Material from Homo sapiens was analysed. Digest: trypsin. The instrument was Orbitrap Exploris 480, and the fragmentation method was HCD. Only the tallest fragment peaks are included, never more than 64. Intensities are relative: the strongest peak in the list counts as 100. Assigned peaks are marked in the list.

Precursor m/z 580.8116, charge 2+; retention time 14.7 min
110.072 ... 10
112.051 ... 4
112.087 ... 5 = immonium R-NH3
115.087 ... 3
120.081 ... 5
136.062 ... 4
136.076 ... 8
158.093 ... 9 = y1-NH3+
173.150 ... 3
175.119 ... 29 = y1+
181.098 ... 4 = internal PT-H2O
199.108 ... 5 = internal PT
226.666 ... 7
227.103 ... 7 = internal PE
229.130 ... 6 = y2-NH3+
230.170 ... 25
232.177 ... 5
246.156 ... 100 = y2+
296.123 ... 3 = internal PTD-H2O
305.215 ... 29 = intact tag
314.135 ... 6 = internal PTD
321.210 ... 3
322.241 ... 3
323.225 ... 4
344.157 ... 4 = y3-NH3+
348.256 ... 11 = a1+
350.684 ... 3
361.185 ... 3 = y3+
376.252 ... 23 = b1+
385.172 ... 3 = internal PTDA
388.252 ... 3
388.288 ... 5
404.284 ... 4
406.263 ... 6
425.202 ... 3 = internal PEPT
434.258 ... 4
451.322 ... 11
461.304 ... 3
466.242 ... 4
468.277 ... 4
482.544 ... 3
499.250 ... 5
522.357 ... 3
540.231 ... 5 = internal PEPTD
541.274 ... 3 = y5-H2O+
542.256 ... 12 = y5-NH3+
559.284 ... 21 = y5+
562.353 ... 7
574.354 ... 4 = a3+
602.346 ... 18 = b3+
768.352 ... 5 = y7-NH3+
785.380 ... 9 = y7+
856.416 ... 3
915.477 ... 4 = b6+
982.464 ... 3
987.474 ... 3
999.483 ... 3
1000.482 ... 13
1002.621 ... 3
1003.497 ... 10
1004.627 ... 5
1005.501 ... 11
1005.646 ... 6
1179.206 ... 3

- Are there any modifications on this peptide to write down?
  Yes, the following: a TMTpro tag on the N-terminus.

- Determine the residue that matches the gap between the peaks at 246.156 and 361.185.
  Taking the difference yields 115.029, in agreement with aspartate (D), residue mass 115.027.

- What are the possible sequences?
  (+304.21)-APEPTDAR (confidence 95%)

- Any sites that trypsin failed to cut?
  Count: 0.

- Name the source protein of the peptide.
  17S U2 SnRNP complex component HTATSF1 (HTATSF1, O43719), residues 105 to 112.